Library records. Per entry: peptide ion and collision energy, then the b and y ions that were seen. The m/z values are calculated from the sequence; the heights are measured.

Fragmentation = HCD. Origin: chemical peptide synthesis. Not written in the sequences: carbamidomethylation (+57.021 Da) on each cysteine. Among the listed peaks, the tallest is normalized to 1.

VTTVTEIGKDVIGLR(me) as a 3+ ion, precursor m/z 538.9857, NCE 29
189.135 0.02 y1
201.123 0.20 b2
302.171 0.02 b3
359.240 0.10 y3
436.272 0.03 y8++
472.324 0.09 y4
492.814 0.08 y9++
557.335 0.06 y10++
571.393 0.05 y5
607.859 0.44 y11++
657.393 0.24 y12++
686.420 0.11 y6
707.917 1.00 y13++
758.441 0.50 y14++
814.515 0.03 y7
871.536 0.21 y8
984.620 0.08 y9
1044.557 0.02 b10
1113.663 0.03 y10
1143.626 0.01 b11
1214.710 0.05 y11

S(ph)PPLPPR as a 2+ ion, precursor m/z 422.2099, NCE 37
175.119 0.26 y1
272.172 0.09 y2
290.184 0.06 y5++
338.711 0.04 y6++
369.224 0.64 y3
482.309 0.50 y4
579.361 1.00 y5

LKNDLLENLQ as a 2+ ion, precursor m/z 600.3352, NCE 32
147.076 1.00 y1
242.186 0.09 b2
260.160 0.32 y2
356.229 0.04 b3
374.203 0.06 y3
413.737 0.02 b7++
470.759 0.05 b8++
471.256 0.19 b4
503.246 0.04 y4
527.301 0.04 b9++
584.340 0.23 b5
616.330 0.03 y5
697.424 0.23 b6
826.467 0.18 b7
940.510 0.41 b8
1053.594 0.20 b9
1086.579 0.03 y9

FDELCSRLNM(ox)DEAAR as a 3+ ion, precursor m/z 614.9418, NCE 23
263.103 0.44 b2
317.193 0.03 y3
392.145 0.32 b3
411.674 0.04 y7++
446.236 0.04 y4
454.700 0.04 b7++
505.229 0.11 b4
546.267 0.07 y9++
561.263 0.05 y5
568.264 0.01 b9++
589.783 0.32 y10++
665.260 0.03 b5
669.798 0.96 y11++
708.298 0.03 y6
726.340 0.60 y12++
790.861 1.00 y13++
822.341 0.04 y7
848.375 0.55 y14++

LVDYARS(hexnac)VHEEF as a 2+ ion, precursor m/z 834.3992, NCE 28
166.086 0.58 y1
213.160 0.34 b2
328.187 0.38 b3
424.171 0.26 y3
561.230 1.00 y4
622.817 0.31 b9++
687.338 0.59 b10++
751.860 0.82 b11++
1107.568 0.62 b8

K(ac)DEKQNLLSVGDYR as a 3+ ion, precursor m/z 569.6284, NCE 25
175.119 0.01 y1
286.140 0.03 b2
305.153 0.03 y5++
338.182 0.30 y2
348.669 0.03 y6++
393.193 0.13 b6++
405.211 0.03 y7++
415.182 0.04 b3
449.735 0.45 b7++
453.209 0.04 y3
506.277 0.18 b8++
510.231 0.37 y4
549.793 0.08 b9++
609.299 0.23 y5
671.336 0.03 b5
685.352 0.05 b12++
696.331 1.00 y6
711.373 0.03 y12++
768.886 0.04 y13++
785.379 0.16 b6
809.415 0.39 y7
898.463 0.26 b7
922.499 0.01 y8
1011.547 0.06 b8
1098.579 0.01 b9